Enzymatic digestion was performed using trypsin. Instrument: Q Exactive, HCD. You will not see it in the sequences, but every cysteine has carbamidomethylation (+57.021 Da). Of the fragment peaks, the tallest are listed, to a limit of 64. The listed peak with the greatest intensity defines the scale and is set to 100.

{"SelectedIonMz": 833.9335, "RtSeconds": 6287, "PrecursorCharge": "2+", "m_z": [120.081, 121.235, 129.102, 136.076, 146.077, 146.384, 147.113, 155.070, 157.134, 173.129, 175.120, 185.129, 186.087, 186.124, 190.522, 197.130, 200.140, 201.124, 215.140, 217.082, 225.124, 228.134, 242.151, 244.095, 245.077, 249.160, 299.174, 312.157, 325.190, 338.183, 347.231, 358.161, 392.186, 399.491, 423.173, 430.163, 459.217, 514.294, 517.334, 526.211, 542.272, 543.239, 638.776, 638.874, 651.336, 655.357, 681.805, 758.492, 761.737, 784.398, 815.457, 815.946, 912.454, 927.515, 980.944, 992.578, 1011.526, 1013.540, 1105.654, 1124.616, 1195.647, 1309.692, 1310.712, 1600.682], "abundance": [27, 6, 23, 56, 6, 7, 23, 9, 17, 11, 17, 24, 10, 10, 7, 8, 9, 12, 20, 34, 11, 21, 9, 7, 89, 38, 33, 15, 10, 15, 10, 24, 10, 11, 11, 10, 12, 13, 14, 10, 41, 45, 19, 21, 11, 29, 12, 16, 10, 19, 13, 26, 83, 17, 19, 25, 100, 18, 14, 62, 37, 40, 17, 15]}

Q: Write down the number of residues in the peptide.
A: Residues: 14.

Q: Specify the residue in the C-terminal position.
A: R = arginine.

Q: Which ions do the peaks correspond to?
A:
ion	m/z
y1+	175.120
y2+	338.183
y4+	542.272
y5+	655.357
y6+	784.398
y7+	912.454
y8+	1011.526
y9+	1124.616
y10+	1195.647
y11+	1309.692
b2+	245.077
b3+	358.161
b5+	543.239
b5-NH3+	526.211
a2+	217.082
internal-AL-CO	157.134
internal-AL	185.129
internal-NA	186.087
internal-IN-CO	200.140
internal-IN	228.134
internal-INA	299.174
Imm-F	120.081
Imm-Y	136.076

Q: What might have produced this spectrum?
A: DEINALVQELGFYR (99%)

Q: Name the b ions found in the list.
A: b2, b3 and b5.

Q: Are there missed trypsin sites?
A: None present.

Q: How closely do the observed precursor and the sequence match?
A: Referenced to the computed m/z of 833.9254, the error is +9.7 ppm.